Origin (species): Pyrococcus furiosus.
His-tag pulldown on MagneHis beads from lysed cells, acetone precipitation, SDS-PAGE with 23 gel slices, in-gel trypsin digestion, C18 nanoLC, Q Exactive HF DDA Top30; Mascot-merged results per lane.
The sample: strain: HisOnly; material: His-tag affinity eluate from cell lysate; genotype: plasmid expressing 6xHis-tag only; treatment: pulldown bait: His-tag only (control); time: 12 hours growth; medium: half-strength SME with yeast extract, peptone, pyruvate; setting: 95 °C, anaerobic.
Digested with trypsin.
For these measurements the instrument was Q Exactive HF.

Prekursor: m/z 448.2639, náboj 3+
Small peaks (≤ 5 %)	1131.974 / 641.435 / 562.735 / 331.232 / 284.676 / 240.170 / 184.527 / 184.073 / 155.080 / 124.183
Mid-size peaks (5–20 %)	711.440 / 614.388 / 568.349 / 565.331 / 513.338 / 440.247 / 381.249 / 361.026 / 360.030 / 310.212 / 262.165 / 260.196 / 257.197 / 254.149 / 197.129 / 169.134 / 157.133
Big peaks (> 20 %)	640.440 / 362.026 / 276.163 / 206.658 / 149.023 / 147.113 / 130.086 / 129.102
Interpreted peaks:
147.113: y1+ +K
260.196: y2+ +L
513.338: y5+ +GPV
614.388: y6+ +T
711.440: y7+ +P
257.197: b2+ +KK
129.102: b2++
130.086: y1-NH3+
240.170: b2-NH3+
568.349: b5-CH4SO+
254.149: internal GPV
310.212: internal PVL
565.331: internal PTGPVL
Candidate sequences: {"KKVEM[Oxidation]PTGPVLK": "99%"}
Monoisotopic mass: 1341.7690 Da | Precursor error: +0.6 ppm | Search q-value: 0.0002 | Organism: Pyrococcus furiosus